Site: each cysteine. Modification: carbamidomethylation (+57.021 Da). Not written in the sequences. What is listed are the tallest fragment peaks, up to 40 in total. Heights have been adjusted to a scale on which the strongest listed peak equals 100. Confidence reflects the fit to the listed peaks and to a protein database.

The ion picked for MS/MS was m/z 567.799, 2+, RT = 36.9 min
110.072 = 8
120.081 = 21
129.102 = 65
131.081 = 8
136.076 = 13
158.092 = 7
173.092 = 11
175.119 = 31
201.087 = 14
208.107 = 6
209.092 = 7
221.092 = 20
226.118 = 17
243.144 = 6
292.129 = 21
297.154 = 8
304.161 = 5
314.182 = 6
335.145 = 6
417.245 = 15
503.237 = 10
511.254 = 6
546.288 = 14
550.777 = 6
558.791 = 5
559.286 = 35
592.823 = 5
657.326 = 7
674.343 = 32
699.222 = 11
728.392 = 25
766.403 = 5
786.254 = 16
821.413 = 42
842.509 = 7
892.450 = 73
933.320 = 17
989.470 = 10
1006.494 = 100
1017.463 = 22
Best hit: KNAFQELQ[+0.9840]R
Probability correct: 0.99
Backbone bonds with an ion: 8 of 8 | Protein: Disintegrin and metalloproteinase domain-containing protein 33 (ADAM33, Q9BZ11) | Position in protein: 644-652 | Observed mass: 1133.583 Da | Residues the ladder does not order: none
Peak assignments: 120.08 (imm F), 158.09 (y1-NH3), 175.12 (y1), 226.12 (b2-NH3), 243.14 (b2), 297.15 (b3-NH3), 304.16 (y2), 314.18 (b3), 417.25 (y3), 546.29 (y4), 558.79 (parent-H2O^2), 559.29 (parent-NH3^2), 674.34 (y5), 821.41 (y6), 892.45 (y7), 989.47 (y8-NH3), 1006.49 (y8)

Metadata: Organism: Homo sapiens. Proteins were proteolysed with trypsin. Fragmented by HCD.